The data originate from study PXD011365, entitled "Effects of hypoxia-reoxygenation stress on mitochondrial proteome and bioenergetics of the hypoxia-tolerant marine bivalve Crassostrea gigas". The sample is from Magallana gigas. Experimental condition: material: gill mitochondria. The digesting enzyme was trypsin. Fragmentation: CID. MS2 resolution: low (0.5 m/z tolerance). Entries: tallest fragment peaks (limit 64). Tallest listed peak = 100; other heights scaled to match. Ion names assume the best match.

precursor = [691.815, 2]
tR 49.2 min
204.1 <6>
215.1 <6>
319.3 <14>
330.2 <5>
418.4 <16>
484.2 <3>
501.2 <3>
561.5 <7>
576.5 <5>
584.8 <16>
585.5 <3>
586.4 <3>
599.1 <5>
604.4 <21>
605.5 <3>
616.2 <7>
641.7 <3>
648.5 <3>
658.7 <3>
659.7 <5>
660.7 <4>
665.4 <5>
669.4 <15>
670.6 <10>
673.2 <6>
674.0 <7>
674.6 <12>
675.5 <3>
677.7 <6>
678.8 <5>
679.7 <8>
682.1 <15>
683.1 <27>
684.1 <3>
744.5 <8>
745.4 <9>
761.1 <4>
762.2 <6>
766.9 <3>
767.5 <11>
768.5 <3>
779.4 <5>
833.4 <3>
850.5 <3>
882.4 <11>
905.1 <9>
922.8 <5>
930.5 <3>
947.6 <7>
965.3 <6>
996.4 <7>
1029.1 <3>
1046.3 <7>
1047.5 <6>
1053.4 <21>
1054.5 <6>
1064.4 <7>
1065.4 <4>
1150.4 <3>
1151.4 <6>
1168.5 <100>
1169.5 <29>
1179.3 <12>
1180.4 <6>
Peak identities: {"204.1": "y2 +GK", "319.3": "y3 +D", "418.4": "y4 +V", "604.4": "y5 +W", "767.5": "y6 +Y", "882.4": "y7 +D", "996.4": "y8 +N", "1053.4": "y9 +G", "1168.5": "y10 +D", "584.8": "y10++", "215.1": "b2 +TL", "330.2": "b3 +D", "501.2": "b5 +GN", "616.2": "b6 +D", "779.4": "b7 +Y", "965.3": "b8 +W", "1064.4": "b9 +V", "1179.3": "b10 +D", "1150.4": "y10-H2O", "484.2": "b5-NH3", "683.1": "precursor-H2O++", "605.5": "y5 isotope", "768.5": "y6 isotope", "1054.5": "y9 isotope", "1065.4": "b9 isotope", "1169.5": "y10 isotope", "1180.4": "b10 isotope"}
Proposed peptide: TLDGNDYWVDGK
Match probability: 0.99
Not ruled out: none
Modified residues: none
Molecular formula: C61H87N15O22
Intensity explained: 62%
Bond coverage: 9 of 11
Neutral mass: 1381.615 Da
Order not shown by the fragments: T1-L2, G11-K12